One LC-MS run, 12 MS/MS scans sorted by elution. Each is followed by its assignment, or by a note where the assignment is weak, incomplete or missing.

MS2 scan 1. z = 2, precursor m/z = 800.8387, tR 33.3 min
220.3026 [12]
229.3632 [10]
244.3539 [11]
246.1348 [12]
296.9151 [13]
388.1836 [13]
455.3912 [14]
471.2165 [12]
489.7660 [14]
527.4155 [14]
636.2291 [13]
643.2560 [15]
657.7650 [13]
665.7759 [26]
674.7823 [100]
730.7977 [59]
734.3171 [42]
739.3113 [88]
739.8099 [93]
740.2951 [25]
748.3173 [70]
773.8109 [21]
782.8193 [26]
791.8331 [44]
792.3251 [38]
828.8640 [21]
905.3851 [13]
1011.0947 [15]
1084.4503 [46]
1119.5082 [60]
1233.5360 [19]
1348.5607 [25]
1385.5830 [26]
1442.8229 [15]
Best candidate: SQATEGSKSNENDFS (0.98)
Protein: THUMP domain-containing protein 1 (THUMPD1, Q9NXG2)
Taxon: Homo sapiens
Fragment matches: 388.1836 (b4), 657.7650 (y12(2+)), 665.7759 (b13-H2O(2+)), 674.7823 (b13(2+)), 739.3113 (b14-H2O(2+)), 739.8099 (b14-NH3(2+)), 748.3173 (b14(2+)), 791.8331 (prec-H2O(2+)), 792.3251 (prec-NH3(2+)), 1084.4503 (y10), 1119.5082 (b11), 1233.5360 (b12), 1348.5607 (b13), 1385.5830 (y13)

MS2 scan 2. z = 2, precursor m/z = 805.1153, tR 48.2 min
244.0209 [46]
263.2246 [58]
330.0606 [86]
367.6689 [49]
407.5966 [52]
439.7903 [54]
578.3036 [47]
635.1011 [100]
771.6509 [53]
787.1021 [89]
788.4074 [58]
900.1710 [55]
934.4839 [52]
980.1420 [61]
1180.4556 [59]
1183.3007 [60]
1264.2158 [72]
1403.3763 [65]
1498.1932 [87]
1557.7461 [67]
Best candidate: unknown

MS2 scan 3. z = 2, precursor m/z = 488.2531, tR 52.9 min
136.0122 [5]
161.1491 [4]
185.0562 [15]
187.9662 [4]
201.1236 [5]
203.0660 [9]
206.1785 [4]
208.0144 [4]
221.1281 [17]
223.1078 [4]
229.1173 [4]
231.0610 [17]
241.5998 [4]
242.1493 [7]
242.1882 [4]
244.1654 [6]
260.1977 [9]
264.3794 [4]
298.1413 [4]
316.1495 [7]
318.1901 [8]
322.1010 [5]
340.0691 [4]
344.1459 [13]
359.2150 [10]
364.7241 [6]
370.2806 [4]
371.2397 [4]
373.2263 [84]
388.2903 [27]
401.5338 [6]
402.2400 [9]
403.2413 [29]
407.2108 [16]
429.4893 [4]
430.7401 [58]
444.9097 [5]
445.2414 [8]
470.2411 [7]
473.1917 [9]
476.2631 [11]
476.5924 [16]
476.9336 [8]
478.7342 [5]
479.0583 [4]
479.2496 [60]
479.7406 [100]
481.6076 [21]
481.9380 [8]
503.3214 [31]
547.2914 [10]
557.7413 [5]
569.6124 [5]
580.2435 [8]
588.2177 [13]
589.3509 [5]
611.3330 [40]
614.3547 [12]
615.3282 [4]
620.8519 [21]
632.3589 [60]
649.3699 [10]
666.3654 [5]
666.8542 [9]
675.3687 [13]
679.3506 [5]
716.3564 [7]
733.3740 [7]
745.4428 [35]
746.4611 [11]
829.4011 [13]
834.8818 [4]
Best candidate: DLDEDKLK (0.98)
Protein: L-lactate dehydrogenase A-like 6B (LDHAL6B, Q9BYZ2)
Taxon: Homo sapiens
Fragment matches: 201.1236 (a2), 229.1173 (b2), 242.1882 (y2-H2O), 260.1977 (y2), 316.1495 (a3), 344.1459 (b3), 370.2806 (y3-H2O), 388.2903 (y3), 430.7401 (y7(2+)), 473.1917 (b4), 479.2496 (prec-H2O(2+)), 479.7406 (prec-NH3(2+)), 503.3214 (y4), 588.2177 (b5), 614.3547 (y5-H2O), 615.3282 (y5-NH3), 632.3589 (y5), 829.4011 (b7)

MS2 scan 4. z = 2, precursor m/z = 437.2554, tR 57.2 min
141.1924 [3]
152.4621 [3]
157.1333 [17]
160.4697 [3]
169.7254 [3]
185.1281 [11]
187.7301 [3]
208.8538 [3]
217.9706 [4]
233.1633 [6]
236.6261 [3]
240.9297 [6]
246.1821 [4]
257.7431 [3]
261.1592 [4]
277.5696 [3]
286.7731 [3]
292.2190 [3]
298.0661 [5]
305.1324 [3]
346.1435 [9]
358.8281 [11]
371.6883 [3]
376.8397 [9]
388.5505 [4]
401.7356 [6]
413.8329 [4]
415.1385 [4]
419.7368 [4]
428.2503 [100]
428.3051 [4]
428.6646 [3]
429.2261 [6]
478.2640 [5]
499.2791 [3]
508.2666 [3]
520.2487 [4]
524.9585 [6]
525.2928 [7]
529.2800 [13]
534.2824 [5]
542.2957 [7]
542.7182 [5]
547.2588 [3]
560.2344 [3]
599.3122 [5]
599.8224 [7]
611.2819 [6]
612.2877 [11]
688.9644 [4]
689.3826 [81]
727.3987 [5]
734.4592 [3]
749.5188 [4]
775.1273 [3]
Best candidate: not identified

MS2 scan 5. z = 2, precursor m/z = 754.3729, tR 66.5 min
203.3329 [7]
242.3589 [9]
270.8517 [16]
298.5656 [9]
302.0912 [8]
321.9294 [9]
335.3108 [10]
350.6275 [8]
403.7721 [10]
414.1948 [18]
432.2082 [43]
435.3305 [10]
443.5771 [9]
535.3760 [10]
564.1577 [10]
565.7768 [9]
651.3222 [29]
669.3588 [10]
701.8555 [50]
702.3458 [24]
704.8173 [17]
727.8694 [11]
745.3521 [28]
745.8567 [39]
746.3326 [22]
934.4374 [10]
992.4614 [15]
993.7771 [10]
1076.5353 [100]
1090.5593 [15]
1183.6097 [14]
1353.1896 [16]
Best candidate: unknown

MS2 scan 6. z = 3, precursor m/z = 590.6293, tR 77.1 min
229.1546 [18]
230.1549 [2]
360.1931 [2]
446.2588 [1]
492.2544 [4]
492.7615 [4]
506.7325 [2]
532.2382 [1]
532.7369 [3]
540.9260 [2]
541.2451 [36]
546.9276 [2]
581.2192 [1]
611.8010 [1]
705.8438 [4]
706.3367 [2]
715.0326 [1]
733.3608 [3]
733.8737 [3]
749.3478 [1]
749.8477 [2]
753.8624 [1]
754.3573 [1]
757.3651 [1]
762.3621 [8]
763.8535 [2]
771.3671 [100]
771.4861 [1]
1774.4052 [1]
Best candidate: unassigned

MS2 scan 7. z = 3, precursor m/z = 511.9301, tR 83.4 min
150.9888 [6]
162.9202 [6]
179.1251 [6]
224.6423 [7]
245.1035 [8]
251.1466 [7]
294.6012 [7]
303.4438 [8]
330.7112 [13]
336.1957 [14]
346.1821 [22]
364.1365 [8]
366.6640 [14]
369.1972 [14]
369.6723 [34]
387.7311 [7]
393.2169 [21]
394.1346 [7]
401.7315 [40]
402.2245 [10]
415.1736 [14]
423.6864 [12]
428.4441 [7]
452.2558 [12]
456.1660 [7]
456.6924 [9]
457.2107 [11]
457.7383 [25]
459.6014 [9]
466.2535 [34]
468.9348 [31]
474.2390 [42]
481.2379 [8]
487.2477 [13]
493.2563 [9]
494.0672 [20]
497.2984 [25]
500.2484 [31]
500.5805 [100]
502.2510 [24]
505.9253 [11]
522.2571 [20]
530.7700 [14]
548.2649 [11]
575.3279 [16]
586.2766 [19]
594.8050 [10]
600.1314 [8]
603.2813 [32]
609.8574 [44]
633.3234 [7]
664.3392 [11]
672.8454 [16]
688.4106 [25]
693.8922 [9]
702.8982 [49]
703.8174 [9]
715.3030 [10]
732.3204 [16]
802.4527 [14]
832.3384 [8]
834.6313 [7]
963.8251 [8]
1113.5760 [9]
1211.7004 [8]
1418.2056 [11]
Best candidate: no peptide assigned
Seems to contain ions of: LHLPNLNEEQRNG, charge 3, m/z 511.93; its peaks: 346.1821 (y3), 474.2390 (y4), 575.3279 (b5), 603.2813 (y5), 688.4106 (b6), 802.4527 (b7)

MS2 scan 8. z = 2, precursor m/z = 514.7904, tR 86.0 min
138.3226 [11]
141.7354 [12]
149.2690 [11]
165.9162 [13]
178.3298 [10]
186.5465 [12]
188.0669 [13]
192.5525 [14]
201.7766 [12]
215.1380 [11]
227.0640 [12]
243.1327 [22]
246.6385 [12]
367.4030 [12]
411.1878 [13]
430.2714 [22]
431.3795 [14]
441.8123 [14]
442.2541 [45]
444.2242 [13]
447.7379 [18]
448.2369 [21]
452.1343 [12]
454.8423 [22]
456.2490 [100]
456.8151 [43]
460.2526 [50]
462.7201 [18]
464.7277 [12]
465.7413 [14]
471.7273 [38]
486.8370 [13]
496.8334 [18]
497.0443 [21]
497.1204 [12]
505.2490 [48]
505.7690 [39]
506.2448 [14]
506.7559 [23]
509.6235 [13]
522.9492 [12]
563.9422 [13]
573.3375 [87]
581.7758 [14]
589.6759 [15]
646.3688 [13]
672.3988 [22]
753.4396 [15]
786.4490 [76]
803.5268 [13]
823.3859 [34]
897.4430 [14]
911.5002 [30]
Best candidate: LENVIRDAV (0.90)
Protein: Histone H4 (H4C1, P62805)
Taxon: Homo sapiens
Fragment matches: 215.1380 (a2), 243.1327 (b2), 447.7379 (b8-NH3(2+)), 448.2369 (b8-NH3(2+)+i), 456.2490 (b4), 460.2526 (y4), 573.3375 (y5), 672.3988 (y6), 786.4490 (y7), 911.5002 (b8)

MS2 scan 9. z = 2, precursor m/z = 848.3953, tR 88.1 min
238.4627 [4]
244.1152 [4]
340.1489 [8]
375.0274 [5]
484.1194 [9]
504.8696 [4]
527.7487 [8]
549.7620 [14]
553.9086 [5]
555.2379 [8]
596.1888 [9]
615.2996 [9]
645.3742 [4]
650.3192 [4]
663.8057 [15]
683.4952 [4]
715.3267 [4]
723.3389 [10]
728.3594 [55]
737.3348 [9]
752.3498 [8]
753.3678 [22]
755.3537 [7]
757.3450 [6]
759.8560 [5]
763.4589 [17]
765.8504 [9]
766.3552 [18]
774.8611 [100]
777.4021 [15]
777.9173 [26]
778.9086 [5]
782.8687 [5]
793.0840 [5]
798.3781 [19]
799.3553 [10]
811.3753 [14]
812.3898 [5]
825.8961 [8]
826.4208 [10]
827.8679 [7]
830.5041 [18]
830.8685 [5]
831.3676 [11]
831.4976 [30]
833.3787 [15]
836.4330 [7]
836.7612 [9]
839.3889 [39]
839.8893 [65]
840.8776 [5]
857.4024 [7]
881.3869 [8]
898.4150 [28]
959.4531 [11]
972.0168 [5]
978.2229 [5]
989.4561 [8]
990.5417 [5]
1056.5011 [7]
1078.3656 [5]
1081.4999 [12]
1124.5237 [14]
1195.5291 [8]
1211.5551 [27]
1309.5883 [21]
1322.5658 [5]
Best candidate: no confident match

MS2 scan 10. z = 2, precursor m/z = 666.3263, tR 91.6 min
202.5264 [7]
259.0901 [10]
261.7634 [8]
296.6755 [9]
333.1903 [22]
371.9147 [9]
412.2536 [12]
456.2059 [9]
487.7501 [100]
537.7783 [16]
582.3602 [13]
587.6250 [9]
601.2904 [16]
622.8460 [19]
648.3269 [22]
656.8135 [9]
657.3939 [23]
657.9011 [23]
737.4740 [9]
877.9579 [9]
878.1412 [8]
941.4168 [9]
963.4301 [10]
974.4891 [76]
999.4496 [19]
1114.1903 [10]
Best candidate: EEVPTQESVKW (0.85)
Protein: Intermembrane lipid transfer protein VPS13A (VPS13A, Q96RL7)
Taxon: Homo sapiens
Fragment matches: 259.0901 (b2), 333.1903 (y2), 456.2059 (int(PTQE)), 487.7501 (y8(2+)), 648.3269 (y5), 974.4891 (y8), 999.4496 (b9)

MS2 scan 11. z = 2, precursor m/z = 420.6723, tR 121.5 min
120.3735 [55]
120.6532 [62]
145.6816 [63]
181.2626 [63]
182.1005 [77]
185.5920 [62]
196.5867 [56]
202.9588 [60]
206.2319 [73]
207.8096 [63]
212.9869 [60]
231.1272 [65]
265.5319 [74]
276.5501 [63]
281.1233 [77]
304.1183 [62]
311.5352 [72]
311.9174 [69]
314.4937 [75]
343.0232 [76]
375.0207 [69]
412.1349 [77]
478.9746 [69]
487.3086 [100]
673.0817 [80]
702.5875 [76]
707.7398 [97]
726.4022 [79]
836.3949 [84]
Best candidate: unassigned

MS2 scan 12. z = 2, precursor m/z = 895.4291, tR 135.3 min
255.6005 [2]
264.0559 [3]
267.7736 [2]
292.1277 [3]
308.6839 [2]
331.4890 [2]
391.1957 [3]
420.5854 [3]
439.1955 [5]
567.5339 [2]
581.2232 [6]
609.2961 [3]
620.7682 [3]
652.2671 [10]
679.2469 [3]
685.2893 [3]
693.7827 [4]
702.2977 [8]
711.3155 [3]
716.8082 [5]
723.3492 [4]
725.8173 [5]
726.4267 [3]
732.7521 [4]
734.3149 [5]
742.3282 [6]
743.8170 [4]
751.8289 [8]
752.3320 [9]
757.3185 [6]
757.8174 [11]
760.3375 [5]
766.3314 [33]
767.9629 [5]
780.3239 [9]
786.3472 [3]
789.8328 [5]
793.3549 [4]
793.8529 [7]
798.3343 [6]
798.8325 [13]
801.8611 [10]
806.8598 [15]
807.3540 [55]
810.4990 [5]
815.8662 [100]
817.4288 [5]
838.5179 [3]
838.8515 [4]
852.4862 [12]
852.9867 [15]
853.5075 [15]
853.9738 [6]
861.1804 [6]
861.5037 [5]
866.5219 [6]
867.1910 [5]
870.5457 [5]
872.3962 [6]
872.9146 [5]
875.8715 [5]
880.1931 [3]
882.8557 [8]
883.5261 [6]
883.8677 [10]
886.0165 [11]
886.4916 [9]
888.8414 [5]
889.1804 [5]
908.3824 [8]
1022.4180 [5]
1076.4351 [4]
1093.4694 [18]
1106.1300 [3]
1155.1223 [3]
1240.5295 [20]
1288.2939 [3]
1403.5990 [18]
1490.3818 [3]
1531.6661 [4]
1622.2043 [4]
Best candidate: no peptide assigned

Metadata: Sample: Homo sapiens. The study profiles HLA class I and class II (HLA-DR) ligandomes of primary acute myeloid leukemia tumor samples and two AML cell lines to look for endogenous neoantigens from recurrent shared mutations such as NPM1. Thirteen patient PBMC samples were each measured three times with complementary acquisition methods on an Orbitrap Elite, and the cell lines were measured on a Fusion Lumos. These peptides were analyzed without prior protease digestion. Ions fragmented via CID.